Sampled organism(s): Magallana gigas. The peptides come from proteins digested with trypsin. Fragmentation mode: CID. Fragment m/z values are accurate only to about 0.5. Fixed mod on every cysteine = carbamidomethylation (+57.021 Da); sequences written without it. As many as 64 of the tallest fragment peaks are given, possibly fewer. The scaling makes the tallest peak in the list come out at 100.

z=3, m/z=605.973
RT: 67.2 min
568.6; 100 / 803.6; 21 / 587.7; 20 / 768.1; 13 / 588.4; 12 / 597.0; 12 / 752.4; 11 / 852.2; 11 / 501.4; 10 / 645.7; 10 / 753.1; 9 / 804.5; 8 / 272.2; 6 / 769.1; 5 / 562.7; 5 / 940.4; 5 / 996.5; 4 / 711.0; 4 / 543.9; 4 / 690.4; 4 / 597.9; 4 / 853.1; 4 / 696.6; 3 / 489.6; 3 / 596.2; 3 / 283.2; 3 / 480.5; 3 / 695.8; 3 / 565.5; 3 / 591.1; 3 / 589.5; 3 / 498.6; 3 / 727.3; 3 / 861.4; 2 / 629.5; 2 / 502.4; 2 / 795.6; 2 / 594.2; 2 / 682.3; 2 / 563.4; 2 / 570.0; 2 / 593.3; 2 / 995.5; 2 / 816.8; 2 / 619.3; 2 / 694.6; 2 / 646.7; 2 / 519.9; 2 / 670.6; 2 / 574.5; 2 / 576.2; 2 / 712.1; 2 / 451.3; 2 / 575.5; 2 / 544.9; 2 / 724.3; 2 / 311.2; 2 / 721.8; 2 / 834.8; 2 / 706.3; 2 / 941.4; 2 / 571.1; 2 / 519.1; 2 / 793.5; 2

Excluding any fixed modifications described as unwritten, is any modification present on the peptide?
No modification to report.

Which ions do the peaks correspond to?
y5: 501.4
y6 +K: 629.5
y9²⁺ +CGL: 480.5
y11²⁺ +GI: 565.5
y12²⁺ +C: 645.7
y13²⁺ +M: 711.0
y14²⁺ +N: 768.1
y15²⁺ +A: 803.6
y16²⁺ +P: 852.2
y16³⁺: 568.6
b7-NH3: 727.3
y5 isotope: 502.4

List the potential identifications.
- IPANMCGICGLKPTAGR, 99%

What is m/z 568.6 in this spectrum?
The annotation at m/z 568.6 is y16³⁺, which stands for the last 16 residues (PANMCGICGLKPTAGR), charge 3+.

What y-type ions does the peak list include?
y5, y6, y9, y11, y12, y13, y14, y15 and y16.